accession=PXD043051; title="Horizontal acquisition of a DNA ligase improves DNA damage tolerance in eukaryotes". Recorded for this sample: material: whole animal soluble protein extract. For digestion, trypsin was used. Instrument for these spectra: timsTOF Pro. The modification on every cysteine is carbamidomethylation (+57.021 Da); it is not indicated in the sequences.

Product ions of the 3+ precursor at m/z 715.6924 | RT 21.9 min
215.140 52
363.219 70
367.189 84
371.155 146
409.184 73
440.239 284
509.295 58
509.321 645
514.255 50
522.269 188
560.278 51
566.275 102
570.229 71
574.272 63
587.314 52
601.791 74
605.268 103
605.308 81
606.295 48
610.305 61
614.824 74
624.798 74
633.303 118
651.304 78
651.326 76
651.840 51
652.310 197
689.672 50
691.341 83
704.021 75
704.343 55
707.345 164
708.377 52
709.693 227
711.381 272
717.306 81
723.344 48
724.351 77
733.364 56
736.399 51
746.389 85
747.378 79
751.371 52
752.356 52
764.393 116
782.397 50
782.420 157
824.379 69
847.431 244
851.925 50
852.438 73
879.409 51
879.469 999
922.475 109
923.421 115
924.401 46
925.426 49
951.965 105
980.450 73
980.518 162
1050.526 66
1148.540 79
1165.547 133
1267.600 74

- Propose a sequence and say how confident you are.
  ELAEAHITGQDTPASDPHKK
Confidence: 99%

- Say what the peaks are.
  879.469 y8 | 509.321 y4 | 440.239 y8++ | 711.381 y6 | 847.431 b8-H2O | 709.693 prec-H2O+++ | 980.518 y9 | 782.420 y7 | 371.155 internal-PASD | 1165.547 b11 | 633.303 b6-H2O | 764.393 b7 | 922.475 b9 | 951.965 y18++ | 605.268 internal-PASDPH | 746.389 b7-H2O | 691.341 y13++ | 1148.540 b11-NH3 | 651.304 b6 | 624.798 b12-H2O++ | 409.184 internal-AEAH | 1050.526 b10 | 574.272 b11-H2O++ | 752.356 b15-H2O++ | 215.140 a2 | 736.399 a7 | 514.255 b5 | 851.925 y16++

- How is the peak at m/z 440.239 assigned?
  m/z 440.239 is y8++: the last 8 residues (PASDPHKK), charge 2+.

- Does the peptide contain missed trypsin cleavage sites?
  The missed-cleavage count is 1, with no cut after K19.